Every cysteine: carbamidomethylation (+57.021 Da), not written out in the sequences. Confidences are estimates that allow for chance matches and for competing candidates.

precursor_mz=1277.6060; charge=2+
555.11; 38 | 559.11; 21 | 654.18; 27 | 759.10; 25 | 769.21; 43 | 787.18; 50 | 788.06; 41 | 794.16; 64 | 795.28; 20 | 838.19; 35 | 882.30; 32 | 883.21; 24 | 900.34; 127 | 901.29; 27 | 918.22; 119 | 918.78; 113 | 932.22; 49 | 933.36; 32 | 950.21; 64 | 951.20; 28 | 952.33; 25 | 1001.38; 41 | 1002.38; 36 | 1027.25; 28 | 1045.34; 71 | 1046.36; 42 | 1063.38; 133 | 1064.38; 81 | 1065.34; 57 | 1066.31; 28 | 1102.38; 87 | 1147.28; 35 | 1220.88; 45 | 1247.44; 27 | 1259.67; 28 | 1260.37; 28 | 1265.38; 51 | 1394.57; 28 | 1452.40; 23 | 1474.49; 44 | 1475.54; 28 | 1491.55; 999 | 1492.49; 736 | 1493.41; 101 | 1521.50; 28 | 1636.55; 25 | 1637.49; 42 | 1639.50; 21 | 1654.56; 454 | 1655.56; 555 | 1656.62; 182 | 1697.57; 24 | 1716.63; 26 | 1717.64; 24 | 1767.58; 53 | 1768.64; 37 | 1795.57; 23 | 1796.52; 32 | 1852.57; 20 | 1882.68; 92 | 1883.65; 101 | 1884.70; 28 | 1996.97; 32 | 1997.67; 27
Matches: {"AITSGEIDIYPEYTGNAGFFFNK": "confident"}
PTMs: none
Formula: C119H168N26O37
Calculated mass: 2553.2064 Da
Error: -3.5 ppm
Intensity explained: 72%
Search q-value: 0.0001
Neutral mass: 2553.197 Da
Residues whose order the peaks leave open: A1-E6, G15-A17, F20-K23
What each peak is:
mz,ion
555.11,y4+
1001.38,y9+
1102.38,y10+ +T
1265.38,y11+ +Y
1394.57,y12+ +E
1491.55,y13+ +P
1654.56,y14+ +Y
1882.68,y16+ +DI
559.11,b6+
787.18,b8+ +ID
900.34,b9+ +I
1063.38,b10+ +Y
1452.40,b13+ +PEY
1795.57,b17+
1852.57,b18+ +G
1247.44,y11-H2O+
1474.49,y13-NH3+
1636.55,y14-H2O+
1637.49,y14-NH3+
654.18,b7-H2O+
769.21,b8-H2O+
882.30,b9-H2O+
1045.34,b10-H2O+
883.21,b9-H2O+ 13C
901.29,b9+ 13C
1064.38,b10+ 13C
1475.54,y13-NH3+ 13C
1492.49,y13+ 13C
1655.56,y14+ 13C
1883.65,y16+ 13C

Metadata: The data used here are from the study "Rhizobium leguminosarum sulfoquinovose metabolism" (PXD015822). Derived from Rhizobium cf. leguminosarum. Conditions of this sample: material: whole cell lysate; treatment: sulfoquinovose. Cleavage enzyme: trypsin. The instrument was LTQ Orbitrap Elite, and the fragmentation method was CID. Fragment masses are of low resolution, good to about 0.5 m/z.